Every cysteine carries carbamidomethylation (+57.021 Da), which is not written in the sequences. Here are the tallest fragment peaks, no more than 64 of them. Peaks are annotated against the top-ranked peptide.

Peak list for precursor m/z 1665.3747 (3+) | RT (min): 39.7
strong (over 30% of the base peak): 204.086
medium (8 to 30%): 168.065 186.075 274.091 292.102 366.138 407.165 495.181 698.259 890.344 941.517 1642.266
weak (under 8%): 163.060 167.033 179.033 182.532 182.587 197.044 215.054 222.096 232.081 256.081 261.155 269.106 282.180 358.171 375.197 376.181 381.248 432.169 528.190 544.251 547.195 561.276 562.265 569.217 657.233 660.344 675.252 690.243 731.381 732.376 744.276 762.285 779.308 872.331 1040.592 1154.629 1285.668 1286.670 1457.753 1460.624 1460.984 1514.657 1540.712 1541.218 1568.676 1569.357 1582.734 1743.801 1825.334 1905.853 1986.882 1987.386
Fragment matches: 261.155 is y3 +GGK, 375.197 is y4 +N, 561.276 is y5 +W, 660.344 is y6 +V, 731.381 is y7 +A, 941.517 is y9 +PI, 1040.592 is y10 +V, 1154.629 is y11 +N, 1285.668 is y12 +M, 1457.753 is y14 +TA, 269.106 is b2 +MH, 432.169 is b3 +Y, 547.195 is b4 +D, 675.252 is b5 +Q, 762.285 is b6 +S, 890.344 is b7 +Q, 358.171 is y4-NH3, 544.251 is y5-NH3, 744.276 is b6-H2O, 872.331 is b7-H2O, 168.065 is HexNAc-2H2O oxonium, 186.075 is HexNAc-H2O oxonium, 204.086 is HexNAc oxonium, 274.091 is NeuAc-H2O oxonium, 292.102 is NeuAc oxonium, 366.138 is HexHexNAc oxonium, 528.190 is Hex2HexNAc oxonium, 657.233 is HexHexNAcNeuAc oxonium, 1540.712 is Y0(2+), 1642.266 is Y1(2+), 1743.801 is Y2(2+), 1905.853 is Y4(2+), 1986.882 is Y5(2+), 282.180 is int. PIA, 381.248 is int. VPIA, 1286.670 is y12 iso1, 1541.218 is Y0(2+) iso1, 1987.386 is Y5(2+) iso1
Assignment: MHYDQSQPPYYN[Glycan:HexNAc4Hex5NeuAc1]VTAMNVPIAVWNGGK
Conf.: probable
PTMs: an N-glycan of composition HexNAc4Hex5NeuAc1 on N12
Molecular formula: C212H321N41O93S2
Calculated monoisotopic mass: 4993.1091 Da
Mass error: -1.4 ppm
Observed mass: 4993.102 Da

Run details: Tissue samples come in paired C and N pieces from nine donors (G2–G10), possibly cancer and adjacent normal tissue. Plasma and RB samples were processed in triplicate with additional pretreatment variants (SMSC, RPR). The peptides result from digestion with trypsin. The technique used to fragment the peptides was HCD.